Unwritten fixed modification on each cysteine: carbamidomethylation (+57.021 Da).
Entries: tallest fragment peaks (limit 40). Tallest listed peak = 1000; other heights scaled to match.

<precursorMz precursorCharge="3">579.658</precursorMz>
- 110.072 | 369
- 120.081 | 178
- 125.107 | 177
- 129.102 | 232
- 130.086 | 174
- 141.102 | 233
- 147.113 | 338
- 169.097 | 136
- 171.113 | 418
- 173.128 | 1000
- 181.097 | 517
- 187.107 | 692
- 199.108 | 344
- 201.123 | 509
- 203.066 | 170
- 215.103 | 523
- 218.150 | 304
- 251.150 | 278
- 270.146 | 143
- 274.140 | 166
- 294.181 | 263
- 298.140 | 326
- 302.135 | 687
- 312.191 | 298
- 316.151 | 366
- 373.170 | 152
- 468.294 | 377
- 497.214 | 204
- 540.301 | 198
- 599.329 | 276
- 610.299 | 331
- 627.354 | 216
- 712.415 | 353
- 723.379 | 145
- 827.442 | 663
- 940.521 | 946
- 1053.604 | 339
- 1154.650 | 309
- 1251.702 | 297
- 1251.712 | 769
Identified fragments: 110.07 [imm. H], 129.10 [y1-H2O], 130.09 [y1-NH3], 141.10 [AP-CO internal], 147.11 [y1], 169.10 [AP internal], 171.11 [VA internal], 173.13 [a2], 181.10 [PT-H2O internal], 187.11 [DV-CO internal], 199.11 [PT internal], 201.12 [b2], 203.07 [SD internal], 215.10 [DV internal], 218.15 [y2], 251.15 [HL internal], 270.15 [APT internal], 294.18 [PTL-H2O internal], 298.14 [b3-H2O], 302.14 [SDV internal], 312.19 [PTL internal], 316.15 [b3], 373.17 [SDVA internal], 468.29 [y4], 497.21 [DLMH internal], 540.30 [PTLLD internal], 599.33 [y5], 712.42 [y6], 827.44 [y7], 940.52 [y8], 1053.60 [y9], 1154.65 [y10], 1251.71 [y11]
Candidate: LSDVAPTLLDLMHLAK, 99%
Modifications: none; Chemical formula: C78H133N19O23S; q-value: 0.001

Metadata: The proteins underwent trypsin digestion. Instrument of acquisition: Q Exactive. Fragment peaks have been charge-reduced to 1+ wherever their charge could be determined.